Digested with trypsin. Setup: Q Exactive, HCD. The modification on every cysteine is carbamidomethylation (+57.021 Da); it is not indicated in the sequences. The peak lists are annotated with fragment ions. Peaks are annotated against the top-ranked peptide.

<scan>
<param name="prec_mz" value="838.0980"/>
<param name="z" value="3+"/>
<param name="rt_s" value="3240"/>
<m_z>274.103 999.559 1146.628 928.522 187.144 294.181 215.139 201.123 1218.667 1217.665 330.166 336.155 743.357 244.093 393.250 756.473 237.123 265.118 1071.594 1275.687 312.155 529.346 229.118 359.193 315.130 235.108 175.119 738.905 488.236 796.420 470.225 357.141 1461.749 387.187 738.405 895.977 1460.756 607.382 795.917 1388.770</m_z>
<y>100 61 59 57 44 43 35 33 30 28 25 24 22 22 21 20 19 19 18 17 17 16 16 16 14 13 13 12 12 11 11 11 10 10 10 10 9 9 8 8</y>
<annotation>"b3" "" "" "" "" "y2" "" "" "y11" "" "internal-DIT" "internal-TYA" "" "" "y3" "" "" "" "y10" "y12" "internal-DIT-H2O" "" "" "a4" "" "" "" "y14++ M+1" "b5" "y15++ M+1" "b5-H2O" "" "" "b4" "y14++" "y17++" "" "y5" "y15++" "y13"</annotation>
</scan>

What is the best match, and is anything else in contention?
SADITYALSN(deam)SLGFGGHNVTIVFK, 98%

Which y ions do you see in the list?
y2, y3, y5, y10, y11, y12, y13, y14, y15 and y17.

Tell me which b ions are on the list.
b3, b4 and b5.

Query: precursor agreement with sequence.
From the calculated m/z, 838.0955, an error of +3.0 ppm follows.